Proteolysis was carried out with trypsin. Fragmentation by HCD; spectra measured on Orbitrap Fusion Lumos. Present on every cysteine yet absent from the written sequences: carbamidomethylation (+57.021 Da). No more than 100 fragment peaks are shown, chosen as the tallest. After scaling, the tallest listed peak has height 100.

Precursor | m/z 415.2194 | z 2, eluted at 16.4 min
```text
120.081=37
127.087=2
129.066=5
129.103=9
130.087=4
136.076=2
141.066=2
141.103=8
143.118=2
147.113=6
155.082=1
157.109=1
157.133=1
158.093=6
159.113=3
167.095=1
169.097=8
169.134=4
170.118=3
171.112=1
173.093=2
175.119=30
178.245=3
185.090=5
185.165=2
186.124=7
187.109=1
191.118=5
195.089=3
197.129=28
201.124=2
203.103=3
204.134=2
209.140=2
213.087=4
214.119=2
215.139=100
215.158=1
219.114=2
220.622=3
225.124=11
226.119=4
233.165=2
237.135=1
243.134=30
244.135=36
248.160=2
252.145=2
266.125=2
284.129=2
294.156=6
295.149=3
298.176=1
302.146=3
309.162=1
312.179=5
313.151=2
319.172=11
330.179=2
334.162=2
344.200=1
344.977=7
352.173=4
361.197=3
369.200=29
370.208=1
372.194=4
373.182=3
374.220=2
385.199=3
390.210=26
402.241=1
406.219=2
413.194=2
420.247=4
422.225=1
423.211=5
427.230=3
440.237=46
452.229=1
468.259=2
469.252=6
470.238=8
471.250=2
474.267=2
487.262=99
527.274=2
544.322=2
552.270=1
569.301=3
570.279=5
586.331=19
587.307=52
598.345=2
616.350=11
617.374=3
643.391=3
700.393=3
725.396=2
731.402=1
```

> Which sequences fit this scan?
ELFAGHR (99%)

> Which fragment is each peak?
F immonium: 120.081
internal-AG: 129.066
y1-H2O: 157.109
y1-NH3: 158.093
y1: 175.119
internal-FA-CO: 191.118
internal-GH: 195.089
a2: 215.139
internal-FA: 219.114
y4++: 220.622
b2-H2O: 225.124
b2: 243.134
internal-AGH: 266.125
y5++: 294.156
y2-NH3: 295.149
y2: 312.179
y3-NH3: 352.173
y3: 369.200
b3-H2O: 372.194
parent-H2O++: 406.219
internal-FAGH: 413.194
y4-H2O: 422.225
y4-NH3: 423.211
y4: 440.237
y5-NH3: 570.279
y5: 587.307
y6: 700.393
Probably mixed in: EIVPAGSR (2+), giving y3 319.172, y4 390.210, y5 487.262, y6 586.331